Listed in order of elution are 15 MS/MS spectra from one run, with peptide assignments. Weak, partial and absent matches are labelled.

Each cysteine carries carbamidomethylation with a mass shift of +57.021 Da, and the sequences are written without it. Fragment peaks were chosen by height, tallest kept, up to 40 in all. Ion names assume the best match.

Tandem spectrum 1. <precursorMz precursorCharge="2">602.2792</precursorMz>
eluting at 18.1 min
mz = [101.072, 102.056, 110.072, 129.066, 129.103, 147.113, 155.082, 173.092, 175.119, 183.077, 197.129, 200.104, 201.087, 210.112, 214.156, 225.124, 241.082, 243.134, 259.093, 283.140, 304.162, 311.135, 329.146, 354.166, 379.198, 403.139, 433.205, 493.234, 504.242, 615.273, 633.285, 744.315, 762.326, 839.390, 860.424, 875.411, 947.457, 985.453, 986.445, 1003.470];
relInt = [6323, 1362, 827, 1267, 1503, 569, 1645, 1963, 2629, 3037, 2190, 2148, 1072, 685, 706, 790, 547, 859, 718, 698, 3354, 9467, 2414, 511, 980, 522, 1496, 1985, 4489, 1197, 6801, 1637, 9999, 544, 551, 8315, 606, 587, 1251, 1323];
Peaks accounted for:
m/z 175.119: y1
m/z 304.162: y2
m/z 433.205: y3
m/z 875.411: y7
m/z 1003.470: y8
m/z 201.087: b2
m/z 329.146: b3
m/z 985.453: y8-H2O
m/z 986.445: y8-NH3
m/z 493.234: y8-H2O^2+
m/z 183.077: b2-H2O
m/z 311.135: b3-H2O
m/z 102.056: a1
m/z 173.092: a2
m/z 200.104: int(AQ)
m/z 241.082: int(EE-H2O)
m/z 259.093: int(EE)
m/z 101.072: Q immonium
Best hit: EAQDIDVEER
Match confidence: 0.45
Competing matches: EAQIDDVEER, 0.40; anything else, 0.15
Two adjacent residues could be the other way round.

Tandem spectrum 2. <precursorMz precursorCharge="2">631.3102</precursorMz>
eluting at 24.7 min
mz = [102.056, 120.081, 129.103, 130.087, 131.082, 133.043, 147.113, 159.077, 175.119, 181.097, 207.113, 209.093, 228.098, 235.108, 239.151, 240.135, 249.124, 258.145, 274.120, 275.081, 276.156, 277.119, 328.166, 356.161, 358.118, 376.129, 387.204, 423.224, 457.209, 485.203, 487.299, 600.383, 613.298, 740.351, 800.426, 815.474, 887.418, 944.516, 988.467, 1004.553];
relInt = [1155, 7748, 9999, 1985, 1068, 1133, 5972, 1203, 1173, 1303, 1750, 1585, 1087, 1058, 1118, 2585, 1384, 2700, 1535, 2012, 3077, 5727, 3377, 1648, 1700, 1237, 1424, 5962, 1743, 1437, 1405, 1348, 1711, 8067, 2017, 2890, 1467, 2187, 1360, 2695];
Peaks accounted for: none made
Best hit: no confident match

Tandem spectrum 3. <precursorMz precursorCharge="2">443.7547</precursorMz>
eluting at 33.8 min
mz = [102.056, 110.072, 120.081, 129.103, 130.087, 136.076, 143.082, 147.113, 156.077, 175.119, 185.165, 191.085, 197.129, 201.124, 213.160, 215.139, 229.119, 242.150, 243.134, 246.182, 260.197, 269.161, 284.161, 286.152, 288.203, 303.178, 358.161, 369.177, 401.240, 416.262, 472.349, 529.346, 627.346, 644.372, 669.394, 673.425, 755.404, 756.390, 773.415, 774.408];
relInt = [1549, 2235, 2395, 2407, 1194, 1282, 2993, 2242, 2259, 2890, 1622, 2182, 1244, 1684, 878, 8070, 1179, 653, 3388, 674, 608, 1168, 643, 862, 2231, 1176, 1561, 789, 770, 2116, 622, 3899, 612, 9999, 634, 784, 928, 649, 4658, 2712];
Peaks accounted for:
m/z 175.119: y1
m/z 303.178: y2
m/z 416.262: y3
m/z 529.346: y4
m/z 644.372: y5
m/z 773.415: y6
m/z 243.134: b2
m/z 358.161: b3
m/z 286.152: y2-NH3
m/z 627.346: y5-NH3
m/z 755.404: y6-H2O
m/z 756.390: y6-NH3
m/z 215.139: a2
m/z 201.124: int(DL-CO)
m/z 229.119: int(DL)
m/z 242.150: int(LQ)
m/z 102.056: E immonium
Best hit: LEDLLQR
Match confidence: 0.75
Competing matches: IEDIIQR, 0.25
I/L variants: identical fragment masses.

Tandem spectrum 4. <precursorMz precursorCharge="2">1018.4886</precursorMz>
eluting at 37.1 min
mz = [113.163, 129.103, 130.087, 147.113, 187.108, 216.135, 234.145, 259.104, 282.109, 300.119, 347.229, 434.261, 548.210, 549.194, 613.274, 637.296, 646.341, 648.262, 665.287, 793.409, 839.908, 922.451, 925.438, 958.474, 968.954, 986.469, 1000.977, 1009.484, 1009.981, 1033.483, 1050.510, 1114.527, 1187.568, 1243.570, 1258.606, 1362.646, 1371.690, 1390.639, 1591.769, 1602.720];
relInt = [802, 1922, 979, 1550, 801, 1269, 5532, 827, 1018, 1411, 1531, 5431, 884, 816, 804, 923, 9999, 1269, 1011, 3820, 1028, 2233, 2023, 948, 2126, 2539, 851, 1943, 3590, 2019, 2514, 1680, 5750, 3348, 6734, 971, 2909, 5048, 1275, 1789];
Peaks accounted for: none made
Best hit: no confident match

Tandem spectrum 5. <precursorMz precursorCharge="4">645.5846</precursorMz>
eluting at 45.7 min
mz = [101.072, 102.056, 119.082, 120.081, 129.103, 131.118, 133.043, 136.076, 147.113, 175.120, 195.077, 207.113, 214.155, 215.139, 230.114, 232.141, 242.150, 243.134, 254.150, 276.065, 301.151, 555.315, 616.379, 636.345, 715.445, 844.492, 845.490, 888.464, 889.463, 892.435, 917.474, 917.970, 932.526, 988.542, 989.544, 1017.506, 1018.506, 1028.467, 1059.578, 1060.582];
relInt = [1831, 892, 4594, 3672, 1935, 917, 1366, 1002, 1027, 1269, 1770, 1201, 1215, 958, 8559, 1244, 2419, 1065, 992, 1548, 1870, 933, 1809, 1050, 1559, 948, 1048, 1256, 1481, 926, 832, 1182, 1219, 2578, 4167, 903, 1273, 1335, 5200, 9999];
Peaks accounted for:
m/z 147.113: y1
m/z 892.435: y15^2+
m/z 242.150: b2
m/z 555.315: b5
m/z 129.103: y1-H2O
m/z 214.155: a2
m/z 101.072: Q immonium
m/z 102.056: E immonium
Best hit: LQIAELQNDNEILVHKNEAMEK
Match confidence: 0.60
Competing matches: anything else, 0.40

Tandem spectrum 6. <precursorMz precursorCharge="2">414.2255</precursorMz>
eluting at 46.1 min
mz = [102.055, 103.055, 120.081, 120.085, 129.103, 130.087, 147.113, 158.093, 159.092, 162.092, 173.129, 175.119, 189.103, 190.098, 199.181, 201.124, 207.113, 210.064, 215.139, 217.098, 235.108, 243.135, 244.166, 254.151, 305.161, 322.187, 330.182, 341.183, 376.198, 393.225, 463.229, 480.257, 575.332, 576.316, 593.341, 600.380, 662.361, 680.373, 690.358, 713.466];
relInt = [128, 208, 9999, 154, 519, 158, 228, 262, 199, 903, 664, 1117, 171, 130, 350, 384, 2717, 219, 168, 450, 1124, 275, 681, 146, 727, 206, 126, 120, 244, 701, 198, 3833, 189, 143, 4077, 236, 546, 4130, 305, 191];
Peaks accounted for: none made
Best hit: unidentified

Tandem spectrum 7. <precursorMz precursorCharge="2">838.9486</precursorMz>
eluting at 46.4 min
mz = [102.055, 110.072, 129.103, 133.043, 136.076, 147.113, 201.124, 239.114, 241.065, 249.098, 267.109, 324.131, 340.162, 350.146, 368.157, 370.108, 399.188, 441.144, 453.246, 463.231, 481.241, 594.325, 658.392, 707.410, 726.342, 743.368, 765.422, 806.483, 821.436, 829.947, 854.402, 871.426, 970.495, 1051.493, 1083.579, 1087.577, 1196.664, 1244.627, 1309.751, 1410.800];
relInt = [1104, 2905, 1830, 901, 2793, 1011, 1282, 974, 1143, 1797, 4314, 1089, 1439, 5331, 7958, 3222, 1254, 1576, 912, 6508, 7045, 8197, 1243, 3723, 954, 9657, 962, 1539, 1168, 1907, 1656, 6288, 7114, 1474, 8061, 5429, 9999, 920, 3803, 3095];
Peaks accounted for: none made
Best hit: not identified

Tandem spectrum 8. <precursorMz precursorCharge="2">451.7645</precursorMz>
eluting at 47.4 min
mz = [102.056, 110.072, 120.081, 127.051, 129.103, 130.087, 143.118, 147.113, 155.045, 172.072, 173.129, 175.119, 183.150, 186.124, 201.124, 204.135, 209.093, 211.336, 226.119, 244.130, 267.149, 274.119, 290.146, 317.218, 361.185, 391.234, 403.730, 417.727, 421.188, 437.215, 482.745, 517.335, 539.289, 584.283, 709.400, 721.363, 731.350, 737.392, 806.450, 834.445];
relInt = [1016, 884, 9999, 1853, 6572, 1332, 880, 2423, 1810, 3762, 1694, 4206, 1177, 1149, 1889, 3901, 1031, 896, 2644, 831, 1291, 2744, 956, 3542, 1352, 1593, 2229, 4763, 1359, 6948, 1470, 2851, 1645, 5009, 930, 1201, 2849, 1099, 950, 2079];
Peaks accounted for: none made
Best hit: unidentified

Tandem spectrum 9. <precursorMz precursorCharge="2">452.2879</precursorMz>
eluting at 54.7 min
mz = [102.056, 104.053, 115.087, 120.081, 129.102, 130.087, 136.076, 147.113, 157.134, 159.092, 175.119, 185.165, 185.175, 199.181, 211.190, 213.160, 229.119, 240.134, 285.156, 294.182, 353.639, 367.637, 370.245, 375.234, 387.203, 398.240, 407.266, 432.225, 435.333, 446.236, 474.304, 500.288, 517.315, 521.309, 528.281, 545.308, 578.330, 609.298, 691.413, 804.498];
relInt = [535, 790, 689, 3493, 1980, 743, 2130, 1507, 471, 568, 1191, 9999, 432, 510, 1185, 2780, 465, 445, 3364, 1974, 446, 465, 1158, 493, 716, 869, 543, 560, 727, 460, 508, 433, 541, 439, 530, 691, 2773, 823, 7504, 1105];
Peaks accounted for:
m/z 147.113: y1
m/z 294.182: y2
m/z 407.266: y3
m/z 521.309: y4
m/z 578.330: y5
m/z 691.413: y6
m/z 804.498: y7
m/z 213.160: b2
m/z 129.102: y1-H2O
m/z 130.087: y1-NH3
m/z 185.165: a2
m/z 285.156: int(LGN)
m/z 398.240: int(ILGN)
m/z 432.225: int(GNLF)
m/z 120.081: F immonium
Best hit: VILGNLFK
Match confidence: 0.99

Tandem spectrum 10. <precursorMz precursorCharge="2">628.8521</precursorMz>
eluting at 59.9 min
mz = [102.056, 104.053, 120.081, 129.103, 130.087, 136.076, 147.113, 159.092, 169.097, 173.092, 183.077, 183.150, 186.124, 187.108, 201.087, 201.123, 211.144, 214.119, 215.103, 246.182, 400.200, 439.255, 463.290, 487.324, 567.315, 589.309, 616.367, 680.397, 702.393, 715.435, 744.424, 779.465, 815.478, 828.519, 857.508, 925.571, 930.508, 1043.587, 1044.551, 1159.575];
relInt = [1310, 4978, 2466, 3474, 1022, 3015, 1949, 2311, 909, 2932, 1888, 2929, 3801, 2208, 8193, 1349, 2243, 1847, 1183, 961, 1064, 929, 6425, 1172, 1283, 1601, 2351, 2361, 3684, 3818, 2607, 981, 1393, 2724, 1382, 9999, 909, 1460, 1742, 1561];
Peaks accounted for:
m/z 147.113: y1
m/z 246.182: y2
m/z 744.424: y7
m/z 857.508: y8
m/z 1043.587: y9
m/z 214.119: b2
m/z 400.200: b3
m/z 129.103: y1-H2O
m/z 130.087: y1-NH3
m/z 186.124: a2
m/z 159.092: W immonium
Best hit: NVWIGLNDVVK
Match confidence: 0.80
Competing matches: anything else, 0.20

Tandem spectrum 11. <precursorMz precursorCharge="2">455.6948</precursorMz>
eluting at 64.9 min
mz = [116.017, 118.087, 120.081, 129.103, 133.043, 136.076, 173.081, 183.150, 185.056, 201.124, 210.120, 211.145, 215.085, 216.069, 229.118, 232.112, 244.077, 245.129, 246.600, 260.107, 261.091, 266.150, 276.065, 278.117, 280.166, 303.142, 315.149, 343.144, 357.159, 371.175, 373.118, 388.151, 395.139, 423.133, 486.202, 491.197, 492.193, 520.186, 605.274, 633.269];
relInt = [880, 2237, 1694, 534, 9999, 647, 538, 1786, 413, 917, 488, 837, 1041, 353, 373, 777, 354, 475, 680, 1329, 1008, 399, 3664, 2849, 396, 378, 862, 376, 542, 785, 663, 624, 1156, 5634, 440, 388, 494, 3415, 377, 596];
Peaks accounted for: none made
Best hit: no peptide assigned

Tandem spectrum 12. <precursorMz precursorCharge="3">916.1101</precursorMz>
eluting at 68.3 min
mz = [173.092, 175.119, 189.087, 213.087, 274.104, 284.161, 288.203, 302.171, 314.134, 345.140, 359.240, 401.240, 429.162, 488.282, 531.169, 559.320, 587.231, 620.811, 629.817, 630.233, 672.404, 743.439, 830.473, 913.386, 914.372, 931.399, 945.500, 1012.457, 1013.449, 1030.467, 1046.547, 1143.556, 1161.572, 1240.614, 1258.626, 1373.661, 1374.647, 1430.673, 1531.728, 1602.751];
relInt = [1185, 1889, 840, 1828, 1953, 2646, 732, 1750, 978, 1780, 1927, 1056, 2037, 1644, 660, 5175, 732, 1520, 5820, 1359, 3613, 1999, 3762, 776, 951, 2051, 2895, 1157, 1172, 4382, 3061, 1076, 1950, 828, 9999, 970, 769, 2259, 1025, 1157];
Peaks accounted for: none made
Best hit: unassigned

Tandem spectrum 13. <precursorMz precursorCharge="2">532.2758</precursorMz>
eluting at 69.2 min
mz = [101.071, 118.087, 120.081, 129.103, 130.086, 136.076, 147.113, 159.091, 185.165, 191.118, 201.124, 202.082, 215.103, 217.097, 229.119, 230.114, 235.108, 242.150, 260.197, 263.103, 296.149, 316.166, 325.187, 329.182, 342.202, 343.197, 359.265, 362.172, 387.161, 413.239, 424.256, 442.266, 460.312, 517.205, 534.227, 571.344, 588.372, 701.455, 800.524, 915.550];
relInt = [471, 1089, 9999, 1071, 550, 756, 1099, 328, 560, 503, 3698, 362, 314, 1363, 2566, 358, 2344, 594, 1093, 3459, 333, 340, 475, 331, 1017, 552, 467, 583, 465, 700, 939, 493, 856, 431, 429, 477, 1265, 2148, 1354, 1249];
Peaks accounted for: none made
Best hit: no confident match

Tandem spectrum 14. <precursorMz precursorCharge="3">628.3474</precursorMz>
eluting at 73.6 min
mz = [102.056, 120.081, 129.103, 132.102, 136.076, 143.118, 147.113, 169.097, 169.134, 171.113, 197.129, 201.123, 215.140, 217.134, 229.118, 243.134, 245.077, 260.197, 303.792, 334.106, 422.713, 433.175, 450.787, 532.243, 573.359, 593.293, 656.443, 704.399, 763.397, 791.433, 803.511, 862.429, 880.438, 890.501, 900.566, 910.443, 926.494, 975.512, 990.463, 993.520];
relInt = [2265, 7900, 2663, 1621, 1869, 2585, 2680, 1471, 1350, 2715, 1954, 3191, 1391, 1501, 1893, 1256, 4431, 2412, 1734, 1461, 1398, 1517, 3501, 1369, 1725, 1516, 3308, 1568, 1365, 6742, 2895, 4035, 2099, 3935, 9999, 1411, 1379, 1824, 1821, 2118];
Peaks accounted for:
m/z 147.113: y1
m/z 260.197: y2
m/z 573.359: y5
m/z 704.399: y6
m/z 791.433: y7
m/z 890.501: y8
m/z 197.129: b2
m/z 593.293: b6
m/z 880.438: b9
m/z 993.520: b10
m/z 129.103: y1-H2O
m/z 862.429: b9-H2O
m/z 975.512: b10-H2O
m/z 169.134: a2
m/z 334.106: int(SMD)
m/z 433.175: int(VSMD)
Best hit: VPPPDSVTSIVSMDVVLK
Match confidence: 0.99

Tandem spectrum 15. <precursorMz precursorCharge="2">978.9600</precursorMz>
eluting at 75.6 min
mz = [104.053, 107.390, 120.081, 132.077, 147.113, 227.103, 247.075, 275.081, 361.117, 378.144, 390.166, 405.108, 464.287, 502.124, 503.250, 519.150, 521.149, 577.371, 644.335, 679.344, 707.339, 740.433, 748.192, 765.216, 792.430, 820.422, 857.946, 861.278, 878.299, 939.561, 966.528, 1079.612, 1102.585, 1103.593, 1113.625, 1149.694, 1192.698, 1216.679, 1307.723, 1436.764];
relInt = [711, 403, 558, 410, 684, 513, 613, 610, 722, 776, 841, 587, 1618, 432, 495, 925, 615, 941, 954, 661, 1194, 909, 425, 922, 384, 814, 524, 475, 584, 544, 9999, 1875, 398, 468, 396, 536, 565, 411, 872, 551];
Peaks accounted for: none made
Best hit: unknown

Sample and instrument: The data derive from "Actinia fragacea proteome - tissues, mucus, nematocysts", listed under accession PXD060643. The sample originates from Actinia fragacea. The digesting enzyme was trypsin. Data were collected with HCD fragmentation on Q Exactive HF.